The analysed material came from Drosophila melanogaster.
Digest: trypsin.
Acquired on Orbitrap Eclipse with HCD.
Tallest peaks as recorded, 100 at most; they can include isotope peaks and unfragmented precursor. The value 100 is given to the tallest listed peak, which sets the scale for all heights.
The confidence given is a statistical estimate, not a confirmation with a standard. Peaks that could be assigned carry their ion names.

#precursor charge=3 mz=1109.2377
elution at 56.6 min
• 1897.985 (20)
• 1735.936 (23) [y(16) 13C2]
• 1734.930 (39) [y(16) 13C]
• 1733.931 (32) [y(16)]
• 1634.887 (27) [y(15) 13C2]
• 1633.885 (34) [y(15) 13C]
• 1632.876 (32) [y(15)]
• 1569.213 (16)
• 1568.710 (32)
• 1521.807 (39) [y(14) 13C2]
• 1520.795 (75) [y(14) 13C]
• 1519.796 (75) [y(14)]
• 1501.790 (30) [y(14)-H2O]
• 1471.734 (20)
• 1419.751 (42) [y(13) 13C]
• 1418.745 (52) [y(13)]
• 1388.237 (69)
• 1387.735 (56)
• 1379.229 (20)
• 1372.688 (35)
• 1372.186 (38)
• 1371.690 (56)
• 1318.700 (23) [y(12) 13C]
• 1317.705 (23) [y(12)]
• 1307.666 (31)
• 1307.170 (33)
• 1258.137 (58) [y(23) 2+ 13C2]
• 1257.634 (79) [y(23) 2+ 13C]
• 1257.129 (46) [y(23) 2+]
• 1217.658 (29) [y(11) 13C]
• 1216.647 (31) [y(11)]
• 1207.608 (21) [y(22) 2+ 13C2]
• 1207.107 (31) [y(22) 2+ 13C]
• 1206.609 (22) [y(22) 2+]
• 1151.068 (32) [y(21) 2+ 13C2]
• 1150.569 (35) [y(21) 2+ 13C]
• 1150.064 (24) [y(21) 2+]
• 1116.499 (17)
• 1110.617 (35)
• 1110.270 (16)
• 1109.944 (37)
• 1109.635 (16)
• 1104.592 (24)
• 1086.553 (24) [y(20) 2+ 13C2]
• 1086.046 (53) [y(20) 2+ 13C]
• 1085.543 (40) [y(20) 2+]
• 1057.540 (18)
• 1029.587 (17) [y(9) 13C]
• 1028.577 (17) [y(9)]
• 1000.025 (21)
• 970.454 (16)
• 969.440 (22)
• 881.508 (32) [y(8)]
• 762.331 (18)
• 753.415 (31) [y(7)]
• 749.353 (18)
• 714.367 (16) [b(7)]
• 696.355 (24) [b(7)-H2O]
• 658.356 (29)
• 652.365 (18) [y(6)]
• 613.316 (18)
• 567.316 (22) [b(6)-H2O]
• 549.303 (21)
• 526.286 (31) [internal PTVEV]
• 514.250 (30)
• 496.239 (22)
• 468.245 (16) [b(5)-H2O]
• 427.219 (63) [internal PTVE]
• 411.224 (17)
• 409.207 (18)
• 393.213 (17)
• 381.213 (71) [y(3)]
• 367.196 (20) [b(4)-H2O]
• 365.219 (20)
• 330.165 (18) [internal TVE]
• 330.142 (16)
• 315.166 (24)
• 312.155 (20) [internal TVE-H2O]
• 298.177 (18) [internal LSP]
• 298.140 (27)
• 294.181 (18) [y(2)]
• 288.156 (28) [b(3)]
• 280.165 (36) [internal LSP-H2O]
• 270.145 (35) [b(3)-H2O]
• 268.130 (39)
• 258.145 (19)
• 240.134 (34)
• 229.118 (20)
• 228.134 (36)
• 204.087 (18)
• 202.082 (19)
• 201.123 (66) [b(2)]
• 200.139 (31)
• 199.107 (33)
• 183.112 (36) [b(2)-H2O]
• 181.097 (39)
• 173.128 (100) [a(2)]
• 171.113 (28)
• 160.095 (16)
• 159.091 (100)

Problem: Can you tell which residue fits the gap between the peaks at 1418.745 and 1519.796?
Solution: Gap 101.051: threonine (T), residue mass 101.048.

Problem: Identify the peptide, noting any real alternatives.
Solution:
#1 SLSPTVEVTLEGDTYTLTTTSTFKTSAISFK, almost certain

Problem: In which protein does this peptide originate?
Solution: Fatty acid-binding protein, muscle (fabp, Q8INK3), residues 35 to 65.